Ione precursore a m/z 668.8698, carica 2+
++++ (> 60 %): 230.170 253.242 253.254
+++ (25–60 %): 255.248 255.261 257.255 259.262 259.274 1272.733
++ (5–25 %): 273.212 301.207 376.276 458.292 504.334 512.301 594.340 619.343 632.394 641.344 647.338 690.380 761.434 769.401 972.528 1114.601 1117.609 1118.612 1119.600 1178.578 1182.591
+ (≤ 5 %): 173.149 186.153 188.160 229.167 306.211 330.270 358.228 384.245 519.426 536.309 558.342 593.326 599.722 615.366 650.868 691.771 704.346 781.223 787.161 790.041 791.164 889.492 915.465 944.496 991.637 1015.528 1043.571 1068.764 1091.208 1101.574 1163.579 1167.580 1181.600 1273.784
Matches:
  [TMT6plex]-AM[Oxidation]QEQQK[TMT6plex] (prob. 90%)
Theoretical neutral mass: 1335.7222 Da
Intensity explained: 19%
Taxon: Mytilus galloprovincialis
Peak identities: cleaved tag = 230.170, y1 = 376.276, b1 = 301.207, a1 = 273.212, y3 = 632.394, y4 = 761.434, y6-CH4SO = 972.528, b4-CH4SO = 641.344, b5-CH4SO = 769.401, b3-CH4SO = 512.301, y2 = 504.334, y3-NH3 = 615.366, b2-CH4SO = 384.245, y5 = 889.492

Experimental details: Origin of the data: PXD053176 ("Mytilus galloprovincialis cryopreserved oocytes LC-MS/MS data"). Origin (species): Mytilus galloprovincialis. Experimental condition: material: oocytes; multiplexed conditions: seawater control, DMSO 1.5 M, ethylene glycol 1.5 M, each cryoprotectant with flash freezing or monitored slow freezing; fraction: 4. enzyme=trypsin. MS used: LTQ Orbitrap Elite.